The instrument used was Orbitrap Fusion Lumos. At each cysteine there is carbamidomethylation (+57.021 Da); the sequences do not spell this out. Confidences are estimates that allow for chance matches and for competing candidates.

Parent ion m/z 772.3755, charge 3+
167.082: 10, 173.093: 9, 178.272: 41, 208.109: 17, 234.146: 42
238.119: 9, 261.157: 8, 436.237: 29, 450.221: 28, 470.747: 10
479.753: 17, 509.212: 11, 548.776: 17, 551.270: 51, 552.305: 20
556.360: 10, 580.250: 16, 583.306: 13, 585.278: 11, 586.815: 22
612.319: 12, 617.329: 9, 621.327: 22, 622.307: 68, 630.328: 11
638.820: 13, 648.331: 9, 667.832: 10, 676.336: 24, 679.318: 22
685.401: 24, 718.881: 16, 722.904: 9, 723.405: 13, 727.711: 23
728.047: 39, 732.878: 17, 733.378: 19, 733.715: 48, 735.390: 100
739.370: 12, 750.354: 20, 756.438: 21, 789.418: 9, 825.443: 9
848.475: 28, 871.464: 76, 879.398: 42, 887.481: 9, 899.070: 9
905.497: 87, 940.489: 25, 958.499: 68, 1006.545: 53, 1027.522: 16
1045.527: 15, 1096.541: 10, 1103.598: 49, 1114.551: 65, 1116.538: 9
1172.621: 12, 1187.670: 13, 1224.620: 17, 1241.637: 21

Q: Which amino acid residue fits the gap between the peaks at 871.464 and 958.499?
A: With a residue mass of 87.032, serine (S) matches the gap of 87.035.

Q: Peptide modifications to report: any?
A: Yes, it carries phosphorylation on S11.

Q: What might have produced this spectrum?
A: RKVTAEADSSS[+79.9663]PTGILATSESK 98%

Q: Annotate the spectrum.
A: y3-H2O++ at 173.093, y2+ at 234.146, b8++ at 436.237, y4+ at 450.221, b9-H2O++ at 470.747, b9++ at 479.753, y5+ at 551.270, y11++ at 552.305, b5+ at 556.360, y12-H3PO4++ at 586.815, y6+ at 622.307, y13-H3PO4++ at 630.328, y13++ at 679.318, b6+ at 685.401, y7+ at 735.390, b7+ at 756.438, y8+ at 848.475, b8+ at 871.464, y9-H2O+ at 887.481, y9+ at 905.497, b9-H2O+ at 940.489, b9+ at 958.499, y10+ at 1006.545, b10-H2O+ at 1027.522, b10+ at 1045.527, y11+ at 1103.598, b11-H3PO4+ at 1114.551, y12-H3PO4+ at 1172.621

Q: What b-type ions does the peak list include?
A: b5, b6, b7, b8, b9 and b10.